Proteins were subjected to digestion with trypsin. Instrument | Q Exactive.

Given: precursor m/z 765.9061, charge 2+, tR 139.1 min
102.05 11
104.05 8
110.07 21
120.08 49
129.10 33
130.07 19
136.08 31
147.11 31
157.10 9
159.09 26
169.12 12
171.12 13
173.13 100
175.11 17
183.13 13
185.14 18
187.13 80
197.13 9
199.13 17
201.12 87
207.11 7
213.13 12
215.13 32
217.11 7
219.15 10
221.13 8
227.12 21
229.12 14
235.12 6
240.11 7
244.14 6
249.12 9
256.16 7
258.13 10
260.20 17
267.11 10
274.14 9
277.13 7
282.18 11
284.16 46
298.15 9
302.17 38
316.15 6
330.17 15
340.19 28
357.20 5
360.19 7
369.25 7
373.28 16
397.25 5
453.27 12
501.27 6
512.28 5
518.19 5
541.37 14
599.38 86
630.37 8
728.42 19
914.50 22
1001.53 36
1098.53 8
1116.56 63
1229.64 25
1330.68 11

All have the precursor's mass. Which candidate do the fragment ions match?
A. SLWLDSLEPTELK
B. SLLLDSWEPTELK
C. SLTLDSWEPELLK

Candidate C, SLTLDSWEPELLK. Matched fragment ions of the b and y series: 3 for A, 3 for B and 12 for C.

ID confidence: confident, 99%
Ions assigned:
  102.05 imm. E
  159.09 imm. W
  173.13 a2
  201.12 b2
  229.12 internal LD
  260.20 y2
  284.16 b3-18
  302.17 b3
  316.15 internal LDS
  330.17 internal TLD
  340.19 internal PEL
  373.28 y3
  397.25 b4-18
  453.27 internal PELL
  501.27 y8^2
  512.28 b5-18
  518.19 internal DSWE
  599.38 y5
  728.42 y6
  914.50 y7
  1001.53 y8
  1116.56 y9
  1229.64 y10
  1330.68 y11